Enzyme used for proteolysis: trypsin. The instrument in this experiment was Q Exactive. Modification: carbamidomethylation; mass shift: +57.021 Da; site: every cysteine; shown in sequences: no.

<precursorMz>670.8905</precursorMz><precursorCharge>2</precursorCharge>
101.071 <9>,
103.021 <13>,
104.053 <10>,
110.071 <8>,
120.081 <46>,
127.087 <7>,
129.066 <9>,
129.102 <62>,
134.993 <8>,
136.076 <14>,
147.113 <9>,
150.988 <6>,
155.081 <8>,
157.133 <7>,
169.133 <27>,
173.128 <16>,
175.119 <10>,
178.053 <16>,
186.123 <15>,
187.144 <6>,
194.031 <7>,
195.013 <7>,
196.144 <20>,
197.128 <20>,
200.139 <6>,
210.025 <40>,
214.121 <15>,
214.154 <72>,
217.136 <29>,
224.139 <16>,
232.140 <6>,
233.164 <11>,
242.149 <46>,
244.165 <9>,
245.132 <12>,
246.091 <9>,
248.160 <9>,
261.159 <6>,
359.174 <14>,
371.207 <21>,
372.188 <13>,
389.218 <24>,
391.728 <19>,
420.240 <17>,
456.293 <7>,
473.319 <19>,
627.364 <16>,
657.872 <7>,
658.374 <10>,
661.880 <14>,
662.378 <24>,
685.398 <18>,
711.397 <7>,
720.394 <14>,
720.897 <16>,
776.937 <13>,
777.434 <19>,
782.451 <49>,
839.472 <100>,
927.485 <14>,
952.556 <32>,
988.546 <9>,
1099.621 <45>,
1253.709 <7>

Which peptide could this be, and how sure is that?
QIFIGPPDIKGR, probability 99%

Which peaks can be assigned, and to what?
[(175.12, "y1"), (232.14, "y2"), (473.32, "y4"), (685.40, "y6"), (782.45, "y7"), (391.73, "y7^2"), (839.47, "y8"), (420.24, "y8^2"), (952.56, "y9"), (1099.62, "y10"), (242.15, "b2"), (389.22, "b3"), (456.29, "y4-17"), (224.14, "b2-18"), (371.21, "b3-18"), (372.19, "b3-17"), (101.07, "a1"), (214.15, "a2"), (661.88, "prec-18^2"), (662.38, "prec-17^2"), (127.09, "internal GP-28"), (155.08, "internal GP"), (186.12, "internal KG"), (233.16, "internal IF-28"), (261.16, "internal IF"), (120.08, "F immonium")]

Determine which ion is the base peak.
The peak at m/z 839.472 is y8: the last 8 residues (GPPDIKGR), charge 1+.

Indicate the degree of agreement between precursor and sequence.
Calc. m/z 670.8879, error +3.9 ppm.